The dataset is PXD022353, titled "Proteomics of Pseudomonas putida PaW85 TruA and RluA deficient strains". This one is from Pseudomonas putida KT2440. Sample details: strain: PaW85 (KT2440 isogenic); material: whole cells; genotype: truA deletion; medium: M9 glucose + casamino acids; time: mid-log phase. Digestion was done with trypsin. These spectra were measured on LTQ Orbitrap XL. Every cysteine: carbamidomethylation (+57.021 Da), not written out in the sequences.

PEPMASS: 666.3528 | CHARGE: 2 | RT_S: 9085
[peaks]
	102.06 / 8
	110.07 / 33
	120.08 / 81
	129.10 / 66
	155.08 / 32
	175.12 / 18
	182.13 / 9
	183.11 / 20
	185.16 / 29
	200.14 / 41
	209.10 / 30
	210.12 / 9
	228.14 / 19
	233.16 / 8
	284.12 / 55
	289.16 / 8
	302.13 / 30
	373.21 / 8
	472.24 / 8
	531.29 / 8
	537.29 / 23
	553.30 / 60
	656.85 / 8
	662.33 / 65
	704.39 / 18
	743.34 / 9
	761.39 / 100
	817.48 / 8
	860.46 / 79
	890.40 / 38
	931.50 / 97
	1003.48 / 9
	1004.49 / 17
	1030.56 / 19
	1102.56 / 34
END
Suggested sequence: ATEVAVVMLEGGR (almost certain, 99%)
Modifications: none
Formula: C56H98N16O19S
Matched intensity: 48%
Bonds covered: 8 of 12
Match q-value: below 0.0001
Source protein: Exonuclease (PP_4768, Q88DQ5)
Protein positions: 22-34
Stretches of unproven order: A1-E3, L9-E10
Interpreted peaks: Imm-E at 102.06, b(2)-H2O at 155.08, y(1) at 175.12, b(3)-H2O at 284.12, y(3) at 289.16, b(3) at 302.13, b(5) at 472.24, y(5) at 531.29, y(6) at 662.33, y(7) at 761.39, y(8) at 860.46, y(9) at 931.50, y(10) at 1030.56